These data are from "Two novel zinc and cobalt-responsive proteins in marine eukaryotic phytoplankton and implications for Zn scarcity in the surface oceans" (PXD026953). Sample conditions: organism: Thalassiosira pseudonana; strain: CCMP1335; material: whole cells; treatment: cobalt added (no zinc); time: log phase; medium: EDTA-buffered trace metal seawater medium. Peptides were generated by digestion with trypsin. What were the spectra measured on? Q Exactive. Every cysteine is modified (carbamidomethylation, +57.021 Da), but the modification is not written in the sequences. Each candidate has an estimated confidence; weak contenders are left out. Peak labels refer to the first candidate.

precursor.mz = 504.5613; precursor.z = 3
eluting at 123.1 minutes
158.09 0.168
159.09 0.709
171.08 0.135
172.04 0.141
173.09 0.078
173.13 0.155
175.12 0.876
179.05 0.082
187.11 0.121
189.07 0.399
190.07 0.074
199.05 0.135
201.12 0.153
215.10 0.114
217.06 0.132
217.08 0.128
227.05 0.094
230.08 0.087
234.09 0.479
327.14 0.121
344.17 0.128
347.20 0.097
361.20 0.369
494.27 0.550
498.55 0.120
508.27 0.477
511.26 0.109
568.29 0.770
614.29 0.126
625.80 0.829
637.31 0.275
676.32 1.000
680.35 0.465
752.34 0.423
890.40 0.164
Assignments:
175.12 y1 +R
361.20 y2 +W
508.27 y3 +F
637.31 y4 +E
752.34 y5 +D
511.26 y7++ +LR
568.29 y8++ +N
625.80 y9++ +D
676.32 y10++ +T
158.09 y1-NH3
344.17 y2-NH3
234.09 a2
498.55 parent-H2O+++
217.08 internal TD
230.08 internal DN
159.09 immonium W
Interpretation: CTDNLRDEFWR - high
PTMs: only the fixed ones
Calculated monoisotopic mass: 1510.6623 Da
Error: -0.2 ppm
Bonds covered: 9 of 10
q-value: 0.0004
Observed mass: 1510.662 Da
Order not shown by the fragments: L5-R6